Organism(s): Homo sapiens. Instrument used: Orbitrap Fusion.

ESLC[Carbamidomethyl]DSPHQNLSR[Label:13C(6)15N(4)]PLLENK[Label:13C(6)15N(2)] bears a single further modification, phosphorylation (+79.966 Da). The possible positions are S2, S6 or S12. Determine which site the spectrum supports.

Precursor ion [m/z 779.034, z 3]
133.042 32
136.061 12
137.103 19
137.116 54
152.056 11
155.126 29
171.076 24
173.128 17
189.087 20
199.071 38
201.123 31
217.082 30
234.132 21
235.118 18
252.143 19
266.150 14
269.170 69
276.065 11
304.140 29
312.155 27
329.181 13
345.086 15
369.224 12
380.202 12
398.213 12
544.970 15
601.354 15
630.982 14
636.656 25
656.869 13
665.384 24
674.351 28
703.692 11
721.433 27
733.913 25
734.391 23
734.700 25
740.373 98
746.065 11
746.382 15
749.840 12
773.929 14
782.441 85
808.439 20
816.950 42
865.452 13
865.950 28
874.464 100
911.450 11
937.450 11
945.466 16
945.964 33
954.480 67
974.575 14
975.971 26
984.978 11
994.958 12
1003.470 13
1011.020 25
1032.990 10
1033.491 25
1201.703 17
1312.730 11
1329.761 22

The site is S6, that is, ESLC[Carbamidomethyl]DS[Phospho]PHQNLSR[Label:13C(6)15N(4)]PLLENK[Label:13C(6)15N(2)]. On the basis of b2 at 217.082 and y16(2+) at 1003.470, the site that fits is S6, not S2. Take y11(2+) at 665.384, y12(2+) at 733.913 and y13(2+) at 782.441: this evidence fits S6 and not S12.

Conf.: almost certain
Ion assignments:
133.04  imm(C(cam))
137.12  y1-H2O
155.13  y1
173.13  SL-CO internal
189.09  a2
199.07  b2-H2O
201.12  SL internal
217.08  b2
235.12  PH internal
252.14  y2-NH3
269.17  y2
276.07  C[Carbamidomethyl]D internal
312.16  b3-H2O
380.20  y3-H2O
398.21  y3
601.35  y10(2+)
656.87  y11-NH3(2+)
665.38  y11(2+)
721.43  y6
733.91  y12(2+)
746.38  precursor-H3PO4(3+)
773.93  y13-NH3(2+)
782.44  y13(2+)
816.95  y14-H3PO4(2+)
874.46  y15-H3PO4(2+)
954.48  y16-H3PO4(2+)
974.58  y8
984.98  b17-H3PO4(2+)
994.96  y16-NH3(2+)
1003.47  y16(2+)
1011.02  y17-H3PO4(2+)
1201.70  y10
1312.73  y11-NH3
1329.76  y11